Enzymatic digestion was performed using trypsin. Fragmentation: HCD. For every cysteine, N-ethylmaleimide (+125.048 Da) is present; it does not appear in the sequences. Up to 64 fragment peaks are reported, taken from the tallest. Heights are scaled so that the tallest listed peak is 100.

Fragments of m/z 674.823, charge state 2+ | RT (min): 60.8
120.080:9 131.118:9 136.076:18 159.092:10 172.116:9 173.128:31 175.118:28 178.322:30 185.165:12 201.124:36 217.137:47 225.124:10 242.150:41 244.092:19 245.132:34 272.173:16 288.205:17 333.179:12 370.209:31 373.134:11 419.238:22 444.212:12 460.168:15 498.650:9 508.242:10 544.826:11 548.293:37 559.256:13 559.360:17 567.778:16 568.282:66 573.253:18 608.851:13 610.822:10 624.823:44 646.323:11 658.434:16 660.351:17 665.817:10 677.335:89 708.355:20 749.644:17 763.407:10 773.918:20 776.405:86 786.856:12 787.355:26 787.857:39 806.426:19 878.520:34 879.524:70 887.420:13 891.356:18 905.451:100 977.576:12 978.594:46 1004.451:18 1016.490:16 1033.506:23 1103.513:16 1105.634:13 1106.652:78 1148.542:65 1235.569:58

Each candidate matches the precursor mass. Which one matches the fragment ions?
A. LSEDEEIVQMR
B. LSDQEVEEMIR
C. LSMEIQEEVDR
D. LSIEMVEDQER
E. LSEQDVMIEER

B

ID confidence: firm
Explained peaks:
y1: 175.12
y2: 288.21
y3: 419.24
y4: 548.29
y5: 677.34
y6: 776.41
y7: 905.45
y8: 1033.51
y9: 1148.54
y10: 1235.57
b2: 201.12
b4: 444.21
b5: 573.25
y7-H2O: 887.42
y8-NH3: 1016.49
y8-H2O++: 508.24
a2: 173.13
prec-H2O++: 665.82
int(SDQE): 460.17